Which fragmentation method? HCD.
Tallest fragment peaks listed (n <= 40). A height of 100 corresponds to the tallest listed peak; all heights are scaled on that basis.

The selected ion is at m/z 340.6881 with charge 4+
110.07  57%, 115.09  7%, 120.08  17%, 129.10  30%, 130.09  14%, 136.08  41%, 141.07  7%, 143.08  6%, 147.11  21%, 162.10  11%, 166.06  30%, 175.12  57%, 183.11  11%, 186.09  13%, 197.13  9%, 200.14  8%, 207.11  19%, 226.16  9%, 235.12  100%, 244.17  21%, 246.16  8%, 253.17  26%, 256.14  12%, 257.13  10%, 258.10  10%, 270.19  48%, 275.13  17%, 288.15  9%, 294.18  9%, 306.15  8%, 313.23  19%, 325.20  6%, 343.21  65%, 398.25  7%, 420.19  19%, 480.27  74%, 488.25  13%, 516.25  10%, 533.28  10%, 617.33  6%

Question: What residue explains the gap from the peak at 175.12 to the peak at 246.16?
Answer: A difference of 71.04 is observed; it matches alanine (A), residue mass 71.04.

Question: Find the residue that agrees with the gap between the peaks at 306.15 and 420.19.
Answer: The difference is 114.04, which corresponds to asparagine (N), residue mass 114.04.

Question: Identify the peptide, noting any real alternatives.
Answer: YAANILPHHPAR, probability 0.99

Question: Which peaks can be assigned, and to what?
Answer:
- 110.07: imm(H)
- 115.09: int(AA-CO)
- 136.08: imm(Y)
- 143.08: int(AA)
- 175.12: y(1)
- 186.09: int(AN)
- 235.12: int(PH)
- 246.16: y(2)
- 257.13: int(AAN)
- 275.13: int(HH)
- 306.15: b(3)
- 325.20: y(3)-H2O
- 343.21: y(3)
- 420.19: b(4)
- 480.27: y(4)
- 516.25: b(5)-NH3
- 533.28: b(5)
- 617.33: y(5)

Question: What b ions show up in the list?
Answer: b3, b4 and b5.